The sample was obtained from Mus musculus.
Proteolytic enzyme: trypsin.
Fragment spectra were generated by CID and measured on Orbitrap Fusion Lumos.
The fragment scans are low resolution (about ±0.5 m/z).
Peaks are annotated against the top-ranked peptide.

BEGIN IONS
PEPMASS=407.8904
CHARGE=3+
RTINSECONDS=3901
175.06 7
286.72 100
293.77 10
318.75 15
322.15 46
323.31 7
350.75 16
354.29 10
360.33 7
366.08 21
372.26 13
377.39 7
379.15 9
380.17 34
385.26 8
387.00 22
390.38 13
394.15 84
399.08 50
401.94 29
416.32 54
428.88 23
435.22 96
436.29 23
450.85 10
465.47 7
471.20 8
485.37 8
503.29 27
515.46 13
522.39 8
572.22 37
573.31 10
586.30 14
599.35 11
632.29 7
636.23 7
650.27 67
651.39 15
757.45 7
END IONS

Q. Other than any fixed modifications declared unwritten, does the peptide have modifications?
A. Yes, modified as follows: a TMT 6/10/11-plex tag on the N-terminus.

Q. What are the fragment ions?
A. 175.06 = y1, 322.15 = y2, 435.22 = y3, 572.22 = y4, 286.72 = y4++, 360.33 = y5++, 416.32 = b2, 503.29 = b3, 650.27 = b4, 394.15 = b5++, 450.85 = b6++, 632.29 = b4-H2O, 385.26 = b5-H2O++, 515.46 = b7-H2O++, 401.94 = prec-H2O+++, 436.29 = y3 M+1, 573.31 = y4 M+1, 651.39 = b4 M+1

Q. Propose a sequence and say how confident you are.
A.
* (+229.16)-ADSFHIFR	99%

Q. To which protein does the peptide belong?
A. Sodium/glucose cotransporter 1 (Slc5a1, Q8C3K6), residues 260 to 267.

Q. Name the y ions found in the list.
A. y1, y2, y3, y4 and y5.